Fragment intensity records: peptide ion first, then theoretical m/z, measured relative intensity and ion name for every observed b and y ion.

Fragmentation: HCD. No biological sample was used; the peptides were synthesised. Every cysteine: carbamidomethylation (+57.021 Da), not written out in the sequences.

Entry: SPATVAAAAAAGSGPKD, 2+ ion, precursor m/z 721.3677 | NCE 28
[
{185.092, 161} "b2+"
{256.129, 214} "b3+"
{262.140, 9} "y2+"
{357.177, 331} "b4+"
{359.193, 57} "y3+"
{416.214, 96} "y4+"
{456.245, 228} "b5+"
{503.246, 60} "y5+"
{527.282, 232} "b6+"
{560.267, 176} "y6+"
{598.320, 153} "b7+"
{629.325, 7} "y15++"
{631.305, 164} "y7+"
{654.849, 14} "b16++"
{669.357, 114} "b8+"
{677.852, 69} "y16++"
{702.342, 255} "y8+"
{740.394, 69} "b9+"
{773.379, 368} "y9+"
{811.431, 43} "b10+"
{844.416, 501} "y10+"
{882.468, 31} "b11+"
{915.453, 608} "y11+"
{939.489, 10} "b12+"
{986.490, 1000} "y12+"
{1026.521, 9} "b13+"
{1083.543, 5} "b14+"
{1085.559, 305} "y13+"
{1186.606, 183} "y14+"
{1257.643, 78} "y15+"
]

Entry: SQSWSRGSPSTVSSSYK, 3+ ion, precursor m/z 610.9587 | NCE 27
[
{147.113, 13} "y1+"
{216.098, 287} "b2+"
{286.140, 1} "y5++"
{303.130, 40} "b3+"
{310.176, 10} "y2+"
{335.674, 6} "y6++"
{366.675, 2} "b6++"
{395.186, 5} "b7++"
{397.208, 7} "y3+"
{438.702, 26} "b8++"
{478.240, 115} "y9++"
{484.240, 15} "y4+"
{487.228, 7} "b9++"
{530.744, 9} "b10++"
{571.272, 84} "y5+"
{581.268, 9} "b11++"
{628.318, 15} "y12++"
{670.341, 46} "y6+"
{671.833, 86} "y13++"
{732.342, 2} "b6+"
{764.873, 180} "y14++"
{771.388, 50} "y7+"
{789.364, 7} "b7+"
{808.389, 1000} "y15++"
{858.420, 45} "y8+"
{872.418, 5} "y16++"
{876.396, 71} "b8+"
{955.473, 71} "y9+"
{1060.481, 6} "b10+"
{1099.527, 4} "y11+"
{1161.528, 5} "b11+"
]

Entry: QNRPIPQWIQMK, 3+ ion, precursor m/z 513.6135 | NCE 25
[
{147.113, 371} "y1+"
{278.153, 65} "y2+"
{305.177, 260} "b5++"
{353.703, 97} "b6++"
{406.212, 148} "y3+"
{417.733, 103} "b7++"
{465.747, 1000} "y7++"
{510.772, 61} "b8++"
{519.296, 389} "y4+"
{609.347, 790} "b5+"
{648.866, 106} "y10++"
{705.375, 662} "y5+"
{705.887, 92} "y11++"
{833.434, 148} "y6+"
{834.458, 182} "b7+"
{930.487, 346} "y7+"
]

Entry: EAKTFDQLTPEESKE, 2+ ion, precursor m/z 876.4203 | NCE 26
[
{148.060, 7} "y1+"
{201.087, 10} "b2+"
{276.155, 146} "y2+"
{329.182, 108} "b3+"
{363.187, 275} "y3+"
{430.230, 150} "b4+"
{492.230, 130} "y4+"
{517.761, 3} "b9++"
{577.298, 73} "b5+"
{588.275, 6} "y10++"
{621.273, 28} "y5+"
{692.325, 221} "b6+"
{695.330, 5} "b12++"
{712.333, 4} "y12++"
{718.325, 1000} "y6+"
{738.846, 9} "b13++"
{776.380, 265} "y13++"
{802.894, 80} "b14++"
{811.899, 172} "y14++"
{819.373, 308} "y7+"
{820.384, 97} "b7+"
{932.457, 100} "y8+"
{933.468, 126} "b8+"
{1034.515, 296} "b9+"
{1060.516, 160} "y9+"
{1131.568, 6} "b10+"
{1175.543, 101} "y10+"
{1260.611, 40} "b11+"
{1322.611, 129} "y11+"
{1389.653, 84} "b12+"
{1423.659, 168} "y12+"
{1476.685, 41} "b13+"
{1551.754, 10} "y13+"
]

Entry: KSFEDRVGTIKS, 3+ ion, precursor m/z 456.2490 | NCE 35
[
{106.050, 780} "y1+"
{216.134, 334} "b2+"
{234.145, 1000} "y2+"
{347.229, 66} "y3+"
{363.203, 20} "b3+"
{380.737, 94} "y7++"
{382.190, 57} "b6++"
{431.725, 19} "b7++"
{438.251, 141} "y8++"
{448.277, 21} "y4+"
{460.235, 123} "b8++"
{492.245, 40} "b4+"
{505.298, 75} "y5+"
{510.759, 955} "b9++"
{567.301, 677} "b10++"
{576.306, 669} "y10++"
{604.366, 38} "y6+"
{607.272, 62} "b5+"
{619.822, 985} "y11++"
{631.349, 161} "b11++"
{760.468, 46} "y7+"
{763.373, 51} "b6+"
{919.463, 124} "b8+"
{1004.537, 221} "y9+"
{1020.511, 223} "b9+"
{1133.595, 156} "b10+"
]

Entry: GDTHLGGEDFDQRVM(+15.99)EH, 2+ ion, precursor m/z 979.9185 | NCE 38
[
{156.077, 492} "y1+"
{173.056, 29} "b2+"
{274.103, 18} "b3+"
{285.119, 56} "y2+"
{384.170, 85} "b8++"
{411.162, 1000} "b4+"
{432.155, 36} "y3+"
{524.246, 314} "b5+"
{581.268, 63} "b6+"
{638.289, 31} "b7+"
{767.332, 37} "b8+"
{815.383, 163} "y6+"
{882.359, 45} "b9+"
{930.410, 22} "y7+"
{1077.478, 35} "y8+"
{1144.454, 40} "b11+"
{1272.513, 28} "b12+"
{1435.591, 75} "y12+"
{1548.675, 34} "y13+"
]

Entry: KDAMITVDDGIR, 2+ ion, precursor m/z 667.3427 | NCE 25
[
{175.119, 78} "y1+"
{244.129, 227} "b2+"
{315.166, 100} "b3+"
{345.224, 440} "y3+"
{446.207, 172} "b4+"
{460.251, 357} "y4+"
{559.291, 474} "b5+"
{575.278, 143} "y5+"
{660.339, 128} "b6+"
{674.347, 232} "y6+"
{759.407, 73} "b7+"
{775.394, 1000} "y7+"
{874.434, 259} "b8+"
{888.479, 545} "y8+"
{989.461, 311} "b9+"
{1019.519, 233} "y9+"
{1090.556, 414} "y10+"
{1159.566, 37} "b11+"
{1205.583, 559} "y11+"
]

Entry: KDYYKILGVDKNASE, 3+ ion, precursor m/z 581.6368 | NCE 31
[
{148.060, 764} "y1+"
{235.092, 633} "y2+"
{244.129, 400} "b2+"
{306.130, 50} "y3+"
{349.679, 41} "b5++"
{381.685, 50} "y7++"
{406.221, 582} "b6++"
{407.193, 179} "b3+"
{410.196, 17} "y8++"
{420.173, 42} "y4+"
{462.763, 427} "b7++"
{466.738, 128} "y9++"
{491.274, 35} "b8++"
{523.280, 171} "y10++"
{540.808, 65} "b9++"
{548.267, 206} "y5+"
{570.256, 365} "b4+"
{598.322, 85} "b10++"
{662.369, 65} "b11++"
{663.294, 467} "y6+"
{668.859, 88} "y12++"
{698.351, 617} "b5+"
{719.390, 65} "b12++"
{750.391, 214} "y13++"
{754.909, 162} "b13++"
{762.363, 170} "y7+"
{798.425, 142} "b14++"
{807.904, 485} "y14++"
{811.435, 349} "b6+"
{819.384, 1000} "y8+"
{924.519, 48} "b7+"
{932.468, 411} "y9+"
{981.540, 21} "b8+"
{1045.552, 85} "y10+"
{1080.609, 29} "b9+"
{1173.647, 19} "y11+"
{1195.636, 26} "b10+"
]

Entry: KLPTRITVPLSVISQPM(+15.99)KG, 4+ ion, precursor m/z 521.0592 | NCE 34
[
{204.134, 148} "y2+"
{224.615, 58} "y4++"
{242.186, 121} "b2+"
{332.160, 21} "y6++"
{336.218, 10} "b9+++"
{351.170, 58} "y3+"
{388.702, 41} "y7++"
{402.924, 16} "b11+++"
{405.763, 13} "b7++"
{438.236, 8} "y8++"
{448.222, 1000} "y4+"
{455.298, 369} "b8++"
{502.652, 17} "b14+++"
{503.824, 109} "b9++"
{545.338, 42} "b15+++"
{560.366, 190} "b10++"
{596.388, 50} "b5+"
{603.882, 496} "b11++"
{653.416, 243} "b12++"
{663.313, 454} "y6+"
{709.958, 20} "b13++"
{776.397, 176} "y7+"
{810.520, 14} "b7+"
{875.466, 20} "y8+"
{909.588, 131} "b8+"
{962.498, 22} "y9+"
{1206.757, 21} "b11+"
]

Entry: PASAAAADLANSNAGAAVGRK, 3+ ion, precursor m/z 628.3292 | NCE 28
[
{147.113, 85} "y1+"
{169.097, 472} "b2+"
{256.129, 215} "b3+"
{327.166, 137} "b4+"
{329.703, 44} "y7++"
{360.235, 87} "y3+"
{365.222, 47} "y8++"
{398.203, 151} "b5+"
{459.304, 94} "y4+"
{465.759, 73} "y10++"
{469.241, 141} "b6+"
{522.781, 69} "y11++"
{530.341, 136} "y5+"
{540.278, 98} "b7+"
{558.299, 108} "y12++"
{601.378, 43} "y6+"
{614.841, 147} "y13++"
{655.305, 212} "b8+"
{658.399, 357} "y7+"
{672.355, 143} "y14++"
{707.873, 306} "y15++"
{729.437, 130} "y8+"
{743.392, 487} "y16++"
{768.389, 119} "b9+"
{778.911, 469} "y17++"
{814.429, 246} "y18++"
{839.426, 89} "b10+"
{843.480, 90} "y9+"
{857.945, 1000} "y19++"
{893.464, 422} "y20++"
{1044.554, 155} "y11+"
{1115.592, 69} "y12+"
]

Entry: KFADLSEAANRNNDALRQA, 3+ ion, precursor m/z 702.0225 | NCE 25
[
{218.114, 10} "y2+"
{276.171, 91} "b2+"
{347.208, 42} "b3+"
{462.235, 85} "b4+"
{529.279, 11} "y9++"
{558.336, 147} "y5+"
{575.319, 46} "b5+"
{586.300, 17} "y10++"
{621.819, 51} "y11++"
{657.337, 149} "y12++"
{659.331, 25} "b12++"
{673.363, 17} "y6+"
{716.352, 12} "b13++"
{721.858, 83} "y13++"
{765.374, 351} "y14++"
{773.866, 126} "b14++"
{791.393, 18} "b7+"
{809.384, 19} "b15++"
{821.916, 353} "y15++"
{879.430, 252} "y16++"
{914.948, 844} "y17++"
{943.977, 16} "b17++"
{988.483, 1000} "y18++"
]

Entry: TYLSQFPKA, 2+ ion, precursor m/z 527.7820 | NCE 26
[
{218.150, 34} "y2+"
{265.118, 438} "b2+"
{315.203, 203} "y3+"
{378.202, 54} "b3+"
{395.727, 28} "y7++"
{462.271, 74} "y4+"
{465.234, 12} "b4+"
{477.258, 32} "y8++"
{590.330, 45} "y5+"
{593.293, 5} "b5+"
{677.362, 426} "y6+"
{740.361, 15} "b6+"
{790.446, 1000} "y7+"
{837.414, 5} "b7+"
{953.509, 70} "y8+"
]

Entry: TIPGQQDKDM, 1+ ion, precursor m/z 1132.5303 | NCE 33
[
{215.139, 56} "b2+"
{393.180, 86} "y3+"
{508.207, 107} "y4+"
{636.266, 64} "y5+"
{821.346, 43} "y7+"
{918.399, 1000} "y8+"
]

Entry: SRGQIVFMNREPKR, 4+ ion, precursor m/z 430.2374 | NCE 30
[
{175.119, 112} "y1+"
{200.637, 19} "y3++"
{215.114, 15} "b4++"
{244.140, 10} "b2+"
{271.656, 9} "b5++"
{301.162, 12} "b3+"
{303.214, 7} "y2+"
{310.836, 3} "y7+++"
{321.190, 4} "b6++"
{343.209, 6} "y5++"
{359.859, 38} "y8+++"
{392.882, 15} "y9+++"
{400.230, 22} "y6++"
{400.267, 39} "y3+"
{429.220, 331} "b4+"
{430.576, 11} "y10+++"
{465.751, 162} "y7++"
{529.309, 13} "y4+"
{539.285, 1000} "y8++"
{542.305, 308} "b5+"
{588.819, 297} "y9++"
{595.317, 4} "b10++"
{641.373, 36} "b6+"
{645.361, 29} "y10++"
{659.838, 7} "b11++"
{788.441, 4} "b7+"
]